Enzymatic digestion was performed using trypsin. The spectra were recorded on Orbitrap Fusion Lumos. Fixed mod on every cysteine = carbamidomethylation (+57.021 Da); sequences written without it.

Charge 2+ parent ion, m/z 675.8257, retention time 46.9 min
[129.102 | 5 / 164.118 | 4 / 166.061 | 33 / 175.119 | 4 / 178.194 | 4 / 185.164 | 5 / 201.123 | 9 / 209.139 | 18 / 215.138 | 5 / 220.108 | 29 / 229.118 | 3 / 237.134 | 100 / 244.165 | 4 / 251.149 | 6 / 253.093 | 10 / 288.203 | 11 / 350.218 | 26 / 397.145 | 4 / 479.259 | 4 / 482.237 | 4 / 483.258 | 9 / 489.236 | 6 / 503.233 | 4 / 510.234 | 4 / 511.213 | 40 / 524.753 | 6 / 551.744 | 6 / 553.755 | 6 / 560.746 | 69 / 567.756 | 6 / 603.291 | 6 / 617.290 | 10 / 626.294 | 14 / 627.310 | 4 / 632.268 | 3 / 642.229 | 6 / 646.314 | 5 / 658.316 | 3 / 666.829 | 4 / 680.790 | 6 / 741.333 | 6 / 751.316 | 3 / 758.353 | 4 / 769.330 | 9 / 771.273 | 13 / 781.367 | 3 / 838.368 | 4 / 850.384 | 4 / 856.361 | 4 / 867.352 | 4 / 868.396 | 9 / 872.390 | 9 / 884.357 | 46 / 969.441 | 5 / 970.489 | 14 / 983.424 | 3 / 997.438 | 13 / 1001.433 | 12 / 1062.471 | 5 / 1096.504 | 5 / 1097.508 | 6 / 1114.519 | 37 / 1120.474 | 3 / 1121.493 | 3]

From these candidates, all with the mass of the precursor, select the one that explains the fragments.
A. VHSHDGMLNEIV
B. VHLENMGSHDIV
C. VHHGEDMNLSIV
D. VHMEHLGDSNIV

Final answer: B, VHLENMGSHDIV.

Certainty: 99%
Fragment annotation:
mz,ion
237.134,b2
560.746,b10++
1114.519,y10
350.218,b3
209.139,a2
626.294,y11++
1001.433,y9
617.290,b11++
253.093,int(HD)
483.258,y4
868.396,b8
872.390,y8
201.123,int(DI-CO)
551.744,b10-H2O++
251.149,int(HL)
1097.508,y10-NH3
1096.504,y10-H2O
627.310,y6
503.233,b9++
397.145,int(GSHD)
758.353,y7
850.384,b8-H2O
479.259,b4
666.829,parent-H2O++
983.424,y9-H2O
229.118,int(DI)
781.367,b7
1120.474,b10